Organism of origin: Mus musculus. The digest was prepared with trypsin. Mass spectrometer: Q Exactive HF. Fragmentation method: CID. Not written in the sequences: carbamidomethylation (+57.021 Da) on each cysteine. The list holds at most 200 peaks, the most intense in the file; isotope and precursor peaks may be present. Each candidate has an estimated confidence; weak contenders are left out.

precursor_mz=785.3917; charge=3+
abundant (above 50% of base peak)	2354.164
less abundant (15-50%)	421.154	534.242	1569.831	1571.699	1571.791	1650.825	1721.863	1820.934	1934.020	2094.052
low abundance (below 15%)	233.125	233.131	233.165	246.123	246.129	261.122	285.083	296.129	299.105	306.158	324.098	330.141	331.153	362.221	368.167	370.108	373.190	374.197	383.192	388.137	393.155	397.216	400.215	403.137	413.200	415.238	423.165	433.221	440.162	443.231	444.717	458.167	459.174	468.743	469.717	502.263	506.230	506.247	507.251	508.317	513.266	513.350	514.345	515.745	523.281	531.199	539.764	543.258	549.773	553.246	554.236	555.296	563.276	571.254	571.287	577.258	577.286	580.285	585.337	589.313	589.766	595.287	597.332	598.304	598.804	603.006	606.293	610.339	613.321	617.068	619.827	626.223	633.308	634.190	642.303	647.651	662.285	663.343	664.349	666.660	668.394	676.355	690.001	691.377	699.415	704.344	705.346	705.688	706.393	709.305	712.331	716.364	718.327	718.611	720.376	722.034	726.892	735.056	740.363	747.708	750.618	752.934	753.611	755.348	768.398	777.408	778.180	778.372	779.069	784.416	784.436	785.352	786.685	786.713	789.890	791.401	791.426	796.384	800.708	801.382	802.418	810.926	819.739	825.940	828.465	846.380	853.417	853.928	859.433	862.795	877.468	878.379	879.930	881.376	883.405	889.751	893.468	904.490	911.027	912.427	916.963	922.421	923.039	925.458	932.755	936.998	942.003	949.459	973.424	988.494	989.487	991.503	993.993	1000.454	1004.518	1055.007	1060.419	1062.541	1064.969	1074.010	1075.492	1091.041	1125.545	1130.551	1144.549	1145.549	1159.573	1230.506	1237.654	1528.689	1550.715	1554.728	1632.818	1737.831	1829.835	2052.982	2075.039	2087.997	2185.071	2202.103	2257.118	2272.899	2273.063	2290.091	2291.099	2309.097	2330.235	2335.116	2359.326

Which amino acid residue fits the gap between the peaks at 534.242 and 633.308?
Gap 99.066: valine (V), residue mass 99.068.

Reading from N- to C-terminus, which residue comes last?
Arginine, i.e. R.

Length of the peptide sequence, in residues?
Residues: 20.

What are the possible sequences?
PYCIVAPDTVIHCEGEPIKR
ID confidence: 0.99

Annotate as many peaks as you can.
513.350,y4
699.415,y6
828.465,y7
988.494,y8
1125.545,y9
563.276,y9(2+)
619.827,y10(2+)
1650.825,y14
1721.863,y15
1820.934,y16
1934.020,y17
2094.052,y18
2257.118,y19
261.122,b2
421.154,b3
534.242,b4
633.308,b5
704.344,b6
1632.818,y14-H2O
403.137,b3-H2O
233.131,a2
393.155,a3
506.247,a4
2354.164,p
373.190,CIV internal
383.192,VAPD internal
413.200,PDTV internal
663.343,PDTVIH internal
374.197,CIV internal 13C
664.349,PDTVIH internal 13C
705.346,b6 13C

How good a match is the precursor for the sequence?
We calculate m/z 785.3926, so the error is -1.1 ppm.

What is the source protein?
Transitional endoplasmic reticulum ATPase (Vcp, Q01853), residues 172 to 191.

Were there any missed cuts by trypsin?
1, located after K19.